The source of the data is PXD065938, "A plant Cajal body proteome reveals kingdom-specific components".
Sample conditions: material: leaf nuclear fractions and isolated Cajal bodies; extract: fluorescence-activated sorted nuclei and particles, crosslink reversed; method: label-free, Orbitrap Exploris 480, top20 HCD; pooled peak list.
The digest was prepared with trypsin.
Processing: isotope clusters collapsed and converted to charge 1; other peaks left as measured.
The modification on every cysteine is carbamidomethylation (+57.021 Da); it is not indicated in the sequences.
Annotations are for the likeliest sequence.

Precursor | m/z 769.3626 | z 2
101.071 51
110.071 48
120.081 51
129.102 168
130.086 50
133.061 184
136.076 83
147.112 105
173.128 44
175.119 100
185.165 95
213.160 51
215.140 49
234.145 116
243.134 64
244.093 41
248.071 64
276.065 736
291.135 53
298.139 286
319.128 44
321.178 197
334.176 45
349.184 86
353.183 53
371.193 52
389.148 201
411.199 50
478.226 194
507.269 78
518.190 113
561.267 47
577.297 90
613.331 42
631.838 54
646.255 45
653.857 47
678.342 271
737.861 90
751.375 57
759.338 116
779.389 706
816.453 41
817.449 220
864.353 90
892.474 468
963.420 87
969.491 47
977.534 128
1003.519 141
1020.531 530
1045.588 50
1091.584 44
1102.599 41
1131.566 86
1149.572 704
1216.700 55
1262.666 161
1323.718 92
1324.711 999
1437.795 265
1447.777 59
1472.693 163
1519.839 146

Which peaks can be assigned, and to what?
imm(Q) (101.071) | y1 (175.119) | internal-LT (215.140) | internal-IE (243.134) | a2 (248.071) | b2 (276.065) | y3 (349.184) | internal-IEQ-18 (353.183) | internal-IEQ (371.193) | b3 (389.148) | y4 (478.226) | b4 (518.190) | y5 (577.297) | y11(2+) (631.838) | b5 (646.255) | y6 (678.342) | b6 (759.338) | y7 (779.389) | y8 (892.474) | y9-17 (1003.519) | y9 (1020.531) | y10-18 (1131.566) | y10 (1149.572) | y11 (1262.666)

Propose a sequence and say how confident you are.
DCIEQLTTVESSR 99%

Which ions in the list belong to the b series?
b2, b3, b4, b5 and b6.

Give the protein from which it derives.
Actin cytoskeleton-regulatory complex protein PAN1 (LOC104249079, A0A1U7YX60, Nicotiana sylvestris), residues 194 to 206; number of other genes with the same peptide: 2.

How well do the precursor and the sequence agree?
m/z (calc) = 769.3618; error = +1.1 ppm.